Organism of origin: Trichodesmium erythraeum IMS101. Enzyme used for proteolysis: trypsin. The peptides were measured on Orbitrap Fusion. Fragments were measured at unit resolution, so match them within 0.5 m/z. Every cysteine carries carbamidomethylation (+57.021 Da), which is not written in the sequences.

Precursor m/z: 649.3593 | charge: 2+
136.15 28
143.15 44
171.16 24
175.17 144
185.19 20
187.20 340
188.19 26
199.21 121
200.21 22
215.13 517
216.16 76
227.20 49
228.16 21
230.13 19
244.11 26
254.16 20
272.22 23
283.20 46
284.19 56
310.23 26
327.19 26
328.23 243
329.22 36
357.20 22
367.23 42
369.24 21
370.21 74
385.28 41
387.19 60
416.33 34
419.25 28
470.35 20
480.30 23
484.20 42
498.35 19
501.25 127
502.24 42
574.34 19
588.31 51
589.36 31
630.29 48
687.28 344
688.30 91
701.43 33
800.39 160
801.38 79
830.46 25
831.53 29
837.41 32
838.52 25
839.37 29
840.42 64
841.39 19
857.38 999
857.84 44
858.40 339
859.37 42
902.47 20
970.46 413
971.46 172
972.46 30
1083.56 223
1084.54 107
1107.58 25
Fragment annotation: y1 (175.17) | y3 (387.19) | y4 (501.25) | y5 (630.29) | y6 (687.28) | y7 (800.39) | y8 (857.38) | y9 (970.46) | y10 (1083.56) | b2 (215.13) | b3 (328.23) | b5 (498.35) | y2-H2O (272.22) | y3-H2O (369.24) | y3-NH3 (370.21) | y4-NH3 (484.20) | y8-H2O (839.37) | y8-NH3 (840.42) | b3-H2O (310.23) | b5-H2O (480.30) | a2 (187.20) | a5 (470.35) | y4 isotope (502.24) | y6 isotope (688.30) | y7 isotope (801.38) | y8-NH3 isotope (841.39) | y9 isotope (971.46) | y10 isotope (1084.54)
Ranking:
1. TLLIGLGENPDR (0.99)
Modified residues: none
Formula: C56H96N16O19
Calculated mass: 1296.7038 Da
Matched intensity: 74%
Backbone bonds with an ion: 9 of 11
Protein's organism: Trichodesmium erythraeum
Observed mass: 1296.704 Da